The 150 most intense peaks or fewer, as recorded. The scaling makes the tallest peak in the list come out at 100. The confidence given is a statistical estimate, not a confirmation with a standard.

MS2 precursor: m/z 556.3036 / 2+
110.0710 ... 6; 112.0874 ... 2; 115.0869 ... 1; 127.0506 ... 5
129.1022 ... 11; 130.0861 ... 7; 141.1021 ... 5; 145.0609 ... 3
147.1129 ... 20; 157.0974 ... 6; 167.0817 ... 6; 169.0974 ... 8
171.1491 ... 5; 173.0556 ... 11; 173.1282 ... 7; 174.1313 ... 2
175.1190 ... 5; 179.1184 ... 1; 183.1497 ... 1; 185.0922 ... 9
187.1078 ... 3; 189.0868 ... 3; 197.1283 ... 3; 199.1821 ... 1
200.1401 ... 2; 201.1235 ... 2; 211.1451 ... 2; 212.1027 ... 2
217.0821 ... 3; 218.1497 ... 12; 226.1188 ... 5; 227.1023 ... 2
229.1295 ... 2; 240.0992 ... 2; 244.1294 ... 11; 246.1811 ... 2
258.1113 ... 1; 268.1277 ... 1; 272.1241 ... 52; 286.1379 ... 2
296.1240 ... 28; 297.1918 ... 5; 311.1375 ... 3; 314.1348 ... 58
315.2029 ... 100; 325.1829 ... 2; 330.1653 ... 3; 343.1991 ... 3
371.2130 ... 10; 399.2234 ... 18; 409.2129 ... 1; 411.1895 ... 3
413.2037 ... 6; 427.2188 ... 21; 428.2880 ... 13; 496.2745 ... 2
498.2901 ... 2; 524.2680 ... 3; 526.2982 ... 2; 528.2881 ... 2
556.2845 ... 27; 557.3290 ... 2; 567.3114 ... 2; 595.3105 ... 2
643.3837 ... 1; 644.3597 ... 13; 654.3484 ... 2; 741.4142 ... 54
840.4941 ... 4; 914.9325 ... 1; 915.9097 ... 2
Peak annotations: 147.1129 y1+, 218.1497 y2+, 315.2029 y3+, 428.2880 y4+, 644.3597 y6+, 741.4142 y7+, 371.2130 y7++, 173.0556 b2+, 272.1241 b3+, 129.1022 y1-H2O+, 130.0861 y1-NH3+, 200.1401 y2-H2O+, 201.1235 y2-NH3+, 297.1918 y3-H2O+, 145.0609 a2+, 244.1294 a3+, 141.1021 int PA-CO, 157.0974 int PS-CO, 167.0817 int PS-H2O, 169.0974 int PA, 183.1497 int IP-CO, 185.0922 int PS, 189.0868 int SE-CO, 197.1283 int VP, 211.1451 int IP, 217.0821 int SE, 296.1240 int PSE-H2O, 314.1348 int PSE, 330.1653 int SEI, 413.2037 int VPSE, 427.2188 int PSEI, 524.2680 int PSEIP, 595.3105 int PSEIPA
Matches:
#1 GDVVPSEIPAK, confident
PTMs: none
Molecular formula: C49H82N12O17
Error: +0.5 ppm
Matched intensity: 78%
Protein: Aldehyde dehydrogenase family protein (FQA18_03455, A0A558GDX4)
Position in protein: 123-133
Measured neutral mass: 1110.593 Da

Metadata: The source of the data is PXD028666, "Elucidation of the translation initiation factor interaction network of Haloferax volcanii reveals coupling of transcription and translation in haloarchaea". The analysed material came from Haloferax volcanii. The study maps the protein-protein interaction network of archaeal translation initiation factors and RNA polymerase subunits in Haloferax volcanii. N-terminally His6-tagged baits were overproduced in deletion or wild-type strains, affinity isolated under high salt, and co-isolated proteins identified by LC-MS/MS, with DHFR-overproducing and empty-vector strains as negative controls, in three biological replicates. The sample: material: cytoplasmic extract, nickel affinity eluate; extract: His6-tag co-affinity isolation, tryptic digest. Proteins were subjected to digestion with trypsin. Precursors were fragmented using HCD; instrument: LTQ Orbitrap Velos.